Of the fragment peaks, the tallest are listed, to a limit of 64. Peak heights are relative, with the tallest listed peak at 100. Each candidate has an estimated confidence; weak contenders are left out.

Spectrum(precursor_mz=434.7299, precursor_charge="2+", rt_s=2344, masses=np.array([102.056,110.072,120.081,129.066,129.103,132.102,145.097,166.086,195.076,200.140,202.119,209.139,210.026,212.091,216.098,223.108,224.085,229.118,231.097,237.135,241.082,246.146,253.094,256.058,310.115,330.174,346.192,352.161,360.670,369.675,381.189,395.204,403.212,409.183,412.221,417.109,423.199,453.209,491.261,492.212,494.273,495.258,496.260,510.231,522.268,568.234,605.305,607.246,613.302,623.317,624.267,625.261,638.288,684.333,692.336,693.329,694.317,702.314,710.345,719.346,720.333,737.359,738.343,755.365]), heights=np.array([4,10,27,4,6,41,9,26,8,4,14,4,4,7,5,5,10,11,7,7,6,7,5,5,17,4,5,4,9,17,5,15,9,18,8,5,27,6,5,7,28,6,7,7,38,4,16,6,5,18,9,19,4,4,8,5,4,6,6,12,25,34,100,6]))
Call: LGDHVTNL [near certain, 99%]
Monoisotopic mass: 867.4450 Da; Error: +0.2 ppm; Explained intensity: 62%; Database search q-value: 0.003; Cleavage: one end was not made by the enzyme
Ions assigned:
| m/z | ion |
|---|---|
| 110.072 | immonium H |
| 132.102 | y1+ |
| 209.139 | internal-HV-CO |
| 216.098 | internal-TN |
| 229.118 | y2-NH3+ |
| 237.135 | internal-HV |
| 246.146 | y2+ |
| 253.094 | internal-DH |
| 310.115 | internal-GDH |
| 352.161 | internal-DHV |
| 360.670 | b7-NH3++ |
| 369.675 | y7-NH3++ |
| 395.204 | a4+ |
| 409.183 | internal-GDHV |
| 423.199 | b4+ |
| 453.209 | internal-DHVT |
| 494.273 | a5+ |
| 522.268 | b5+ |
| 605.305 | b6-H2O+ |
| 623.317 | b6+ |
| 719.346 | b7-H2O+ |
| 720.333 | b7-NH3+ |
| 737.359 | b7+ |
| 738.343 | y7-NH3+ |
| 755.365 | y7+ |

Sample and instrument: The specimen is from Homo sapiens. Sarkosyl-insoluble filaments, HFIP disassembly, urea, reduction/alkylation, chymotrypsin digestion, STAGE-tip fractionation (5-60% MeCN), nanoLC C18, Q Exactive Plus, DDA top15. For digestion, chymotrypsin was used. MS/MS on Q Exactive Plus, fragmentation by HCD.